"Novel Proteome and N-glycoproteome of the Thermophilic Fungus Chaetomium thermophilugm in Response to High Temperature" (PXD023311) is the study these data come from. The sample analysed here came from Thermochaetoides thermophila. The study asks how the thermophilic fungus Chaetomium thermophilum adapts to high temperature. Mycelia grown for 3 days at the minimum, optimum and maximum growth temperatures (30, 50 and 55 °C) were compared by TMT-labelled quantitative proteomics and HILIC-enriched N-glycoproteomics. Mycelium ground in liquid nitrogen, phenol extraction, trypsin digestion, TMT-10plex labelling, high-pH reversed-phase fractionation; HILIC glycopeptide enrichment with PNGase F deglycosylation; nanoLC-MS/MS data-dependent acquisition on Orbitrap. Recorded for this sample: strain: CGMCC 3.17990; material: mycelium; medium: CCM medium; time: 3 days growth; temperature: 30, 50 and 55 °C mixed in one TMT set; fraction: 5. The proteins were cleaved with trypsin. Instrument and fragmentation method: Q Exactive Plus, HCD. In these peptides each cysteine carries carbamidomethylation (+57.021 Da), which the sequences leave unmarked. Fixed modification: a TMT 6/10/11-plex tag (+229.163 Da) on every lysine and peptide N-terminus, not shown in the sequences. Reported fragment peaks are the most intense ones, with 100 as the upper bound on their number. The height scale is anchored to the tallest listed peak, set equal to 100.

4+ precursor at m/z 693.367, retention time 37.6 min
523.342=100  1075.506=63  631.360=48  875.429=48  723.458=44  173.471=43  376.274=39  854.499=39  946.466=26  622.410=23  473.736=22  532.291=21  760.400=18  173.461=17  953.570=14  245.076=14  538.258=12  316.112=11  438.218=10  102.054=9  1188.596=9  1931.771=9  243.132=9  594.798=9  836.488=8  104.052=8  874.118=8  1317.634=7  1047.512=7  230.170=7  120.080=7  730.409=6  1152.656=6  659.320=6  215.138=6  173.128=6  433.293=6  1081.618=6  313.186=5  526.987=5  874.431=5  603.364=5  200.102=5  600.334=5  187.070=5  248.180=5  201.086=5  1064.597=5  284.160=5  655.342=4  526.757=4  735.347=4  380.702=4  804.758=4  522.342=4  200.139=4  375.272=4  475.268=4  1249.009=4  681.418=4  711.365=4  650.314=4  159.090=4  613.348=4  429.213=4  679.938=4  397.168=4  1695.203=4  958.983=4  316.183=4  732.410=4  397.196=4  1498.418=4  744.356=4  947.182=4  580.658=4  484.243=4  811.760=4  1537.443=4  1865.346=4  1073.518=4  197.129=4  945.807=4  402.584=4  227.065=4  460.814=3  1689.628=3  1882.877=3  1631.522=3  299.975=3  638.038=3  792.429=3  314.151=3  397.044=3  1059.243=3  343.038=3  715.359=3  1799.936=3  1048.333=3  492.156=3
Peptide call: SGTGVEDAELESTLAQVMTVFK, high
Mods: only the fixed ones
Explained intensity: 65%
Cleavages seen: 17 of 21
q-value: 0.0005
Protein match: Cullin-1 (CTHT_0039150, G0S3W8)
Measured neutral mass: 2769.439 Da
Annotation: {"imm. E": 102.054, "imm. M": 104.052, "imm. F": 120.080, "DA internal": 187.070, "TL-H2O internal": 197.129, "AQ internal": 200.102, "AE internal": 201.086, "TL internal": 215.138, "ED-H2O internal": 227.065, "intact tag": 230.170, "EL internal": 243.132, "ED internal": 245.076, "LAQ internal": 313.186, "EDA internal": 316.112, "y1": 376.274, "b3": 475.268, "y2": 523.342, "b4": 532.291, "a5": 603.364, "b5-H2O": 613.348, "y3": 622.410, "b5": 631.360, "y4": 723.458, "a6": 732.410, "b6": 760.400, "y5-H2O": 836.488, "y5": 854.499, "b7": 875.429, "b8": 946.466, "y6": 953.570, "a9": 1047.512, "y7-NH3": 1064.597, "b9": 1075.506, "y7": 1081.618, "y8": 1152.656, "b10": 1188.596, "b11": 1317.634}